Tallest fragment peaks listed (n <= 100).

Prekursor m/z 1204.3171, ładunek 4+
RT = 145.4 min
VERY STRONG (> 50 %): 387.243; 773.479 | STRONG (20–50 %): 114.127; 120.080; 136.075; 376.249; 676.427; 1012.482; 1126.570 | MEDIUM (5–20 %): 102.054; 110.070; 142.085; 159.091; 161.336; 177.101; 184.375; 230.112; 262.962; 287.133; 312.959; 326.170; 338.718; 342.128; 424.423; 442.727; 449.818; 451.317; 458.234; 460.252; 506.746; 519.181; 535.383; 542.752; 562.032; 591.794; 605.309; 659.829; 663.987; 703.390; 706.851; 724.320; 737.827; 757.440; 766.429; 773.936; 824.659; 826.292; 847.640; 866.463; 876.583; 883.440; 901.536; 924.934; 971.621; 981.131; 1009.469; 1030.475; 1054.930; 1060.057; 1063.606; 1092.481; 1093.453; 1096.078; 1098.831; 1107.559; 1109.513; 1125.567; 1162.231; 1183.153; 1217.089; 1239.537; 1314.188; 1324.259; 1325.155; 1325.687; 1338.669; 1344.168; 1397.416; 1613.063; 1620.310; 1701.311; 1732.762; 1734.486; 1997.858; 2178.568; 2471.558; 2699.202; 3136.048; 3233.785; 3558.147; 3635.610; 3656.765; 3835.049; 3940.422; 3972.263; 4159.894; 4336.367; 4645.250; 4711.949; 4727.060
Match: [+304.2071]-AYSQEEITQGFEETGDTLY[+79.9663]APY[+79.9663]STHFQLQNQPPQK[+304.2071]
Probability correct: 50%
Neutral mass: 4813.239 Da
Labelled peaks:
| m/z | ion |
|---|---|
| 102.054 | imm E |
| 110.070 | imm H |
| 120.080 | imm F |
| 136.075 | imm Y |
| 287.133 | internal TQG |
| 338.718 | y(3)++ |
| 376.249 | b(1)+ |
| 387.243 | y(4)++ |
| 451.317 | y(1)+ |
| 676.427 | y(3)+ |
| 766.429 | y(10)++ |
| 773.479 | y(4)+ |
| 883.440 | b(5)+ |
| 901.536 | y(5)+ |
| 1012.482 | b(6)+ |
| 1107.559 | b(7)-H2O+ |
| 1125.567 | b(7)+ |
| 1126.570 | b(7)+ isotope |

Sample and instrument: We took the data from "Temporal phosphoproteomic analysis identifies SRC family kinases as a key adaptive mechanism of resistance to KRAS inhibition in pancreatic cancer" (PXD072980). Material from Homo sapiens was analysed. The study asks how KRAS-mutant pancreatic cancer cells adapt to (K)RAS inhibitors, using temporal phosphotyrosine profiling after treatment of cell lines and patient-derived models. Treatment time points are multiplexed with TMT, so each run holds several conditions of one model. The sample: strain: Panc 04.03; material: pancreatic cancer cells. The proteins had been digested by trypsin. Precursors were fragmented using HCD; instrument: Orbitrap Exploris 480.